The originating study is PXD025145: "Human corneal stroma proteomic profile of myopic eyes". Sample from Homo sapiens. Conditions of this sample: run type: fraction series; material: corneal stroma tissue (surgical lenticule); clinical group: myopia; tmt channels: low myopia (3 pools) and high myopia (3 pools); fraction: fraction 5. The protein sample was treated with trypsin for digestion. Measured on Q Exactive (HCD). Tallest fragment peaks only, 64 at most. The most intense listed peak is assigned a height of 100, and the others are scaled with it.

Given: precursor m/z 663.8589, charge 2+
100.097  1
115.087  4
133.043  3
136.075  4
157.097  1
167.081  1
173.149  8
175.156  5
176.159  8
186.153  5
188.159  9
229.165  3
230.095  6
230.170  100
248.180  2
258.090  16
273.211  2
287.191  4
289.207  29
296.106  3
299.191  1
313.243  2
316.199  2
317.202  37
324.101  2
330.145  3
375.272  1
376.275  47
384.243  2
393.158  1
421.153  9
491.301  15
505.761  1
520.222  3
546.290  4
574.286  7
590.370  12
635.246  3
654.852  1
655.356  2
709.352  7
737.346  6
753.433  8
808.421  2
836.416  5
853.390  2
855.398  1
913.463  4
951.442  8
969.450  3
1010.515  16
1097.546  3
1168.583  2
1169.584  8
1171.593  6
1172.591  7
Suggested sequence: [TMT6plex]-SPC[Carbamidomethyl]YVDK[TMT6plex] (99%)
PTMs: a TMT 6/10/11-plex tag on the N-terminus, carbamidomethylation on C3 and a TMT 6/10/11-plex tag on K7 | Chemical formula: C53[13C]8H97N11[15N]2O17S | Precursor error: -1.7 ppm | Cleavages seen: 6 of 6 | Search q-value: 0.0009 | Protein match: Aldehyde dehydrogenase, dimeric NADP-preferring (ALDH3A1, P30838) | Position in protein: 215-221 | Protein's organism: Homo sapiens
Interpreted peaks:
100.097  1 "?"
115.087  4 "?"
133.043  3 "imm. C(cam)"
136.075  4 "imm. Y"
157.097  1 "?"
167.081  1 "?"
173.149  8 "?"
175.156  5 "?"
176.159  8 "?"
186.153  5 "?"
188.159  9 "?"
229.165  3 "?"
230.095  6 "int PC[Carbamidomethyl]-CO"
230.170  100 "intact tag"
248.180  2 "?"
258.090  16 "int PC[Carbamidomethyl]"
273.211  2 "?"
287.191  4 "?"
289.207  29 "a(1)"
296.106  3 "int C[Carbamidomethyl]Y-CO"
299.191  1 "?"
313.243  2 "?"
316.199  2 "?"
317.202  37 "b(1)"
324.101  2 "int C[Carbamidomethyl]Y"
330.145  3 "?"
375.272  1 "?"
376.275  47 "y(1)"
384.243  2 "?"
393.158  1 "?"
421.153  9 "int PC[Carbamidomethyl]Y"
491.301  15 "y(2)"
505.761  1 "y(6)²⁺"
520.222  3 "int PC[Carbamidomethyl]YV"
546.290  4 "a(3)"
574.286  7 "b(3)"
590.370  12 "y(3)"
635.246  3 "int PC[Carbamidomethyl]YVD"
654.852  1 "p-H2O²⁺"
655.356  2 "p-H2O²⁺ isotope"
709.352  7 "a(4)"
737.346  6 "b(4)"
753.433  8 "y(4)"
808.421  2 "a(5)"
836.416  5 "b(5)"
853.390  2 "?"
855.398  1 "?"
913.463  4 "y(5)"
951.442  8 "b(6)"
969.450  3 "?"
1010.515  16 "y(6)"
1097.546  3 "?"
1168.583  2 "?"
1169.584  8 "?"
1171.593  6 "?"
1172.591  7 "?"